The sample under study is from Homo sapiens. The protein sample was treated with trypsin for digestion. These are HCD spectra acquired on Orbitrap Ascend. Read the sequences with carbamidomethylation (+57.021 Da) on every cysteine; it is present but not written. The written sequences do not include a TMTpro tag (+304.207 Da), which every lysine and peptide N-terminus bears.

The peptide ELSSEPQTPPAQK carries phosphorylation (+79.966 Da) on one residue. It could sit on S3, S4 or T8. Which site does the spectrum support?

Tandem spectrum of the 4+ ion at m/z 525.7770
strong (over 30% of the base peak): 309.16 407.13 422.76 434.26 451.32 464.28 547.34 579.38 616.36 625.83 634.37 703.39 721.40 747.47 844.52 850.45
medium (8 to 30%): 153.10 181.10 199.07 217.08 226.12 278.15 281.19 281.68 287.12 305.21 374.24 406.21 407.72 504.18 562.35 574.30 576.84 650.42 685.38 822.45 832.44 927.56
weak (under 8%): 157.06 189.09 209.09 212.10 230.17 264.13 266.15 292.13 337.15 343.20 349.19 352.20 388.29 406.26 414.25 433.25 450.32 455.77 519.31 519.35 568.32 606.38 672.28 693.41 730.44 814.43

The signal assigned to y(8) 2+ at 625.83, b(4) at 721.40 and b(5) at 850.45 is compatible with T8 and not with S4. Take b(3) at 634.37, b(4) at 721.40 and b(5) at 850.45: this evidence fits T8 and not S3. The modified site is T8, giving ELSSEPQT[Phospho]PPAQK.

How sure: confident, 99%
Ion assignments:
  434.26 b(1)
  422.76 y(5) 2+
  451.32 y(1)
  547.34 b(2)
  703.39 b(4)-H2O
  844.52 y(5)
  850.45 b(5)
  634.37 b(3)
  747.47 y(4)
  721.40 b(4)
  579.38 y(2)
  625.83 y(8) 2+
  407.13 internal PQT[Phospho]
  464.28 y(6)-H3PO4 2+
  616.36 b(3)-H2O
  562.35 y(2)-NH3
  650.42 y(3)
  226.12 internal PQ
  199.07 internal SE-H2O
  576.84 y(8)-H3PO4 2+
  281.68 y(2)-NH3 2+
  305.21 tag ion
  374.24 y(4) 2+
  832.44 b(5)-H2O
  822.45 a(5)
  217.08 internal SE
  927.56 y(6)-H3PO4
  504.18 internal PQT[Phospho]P
  672.28 internal PQT[Phospho]PPA
  693.41 a(4)
  266.15 internal PPA
  406.26 a(1)
  519.35 a(2)
  730.44 y(4)-NH3
  189.09 internal SE-CO
  414.25 y(5)-NH3 2+
  606.38 a(3)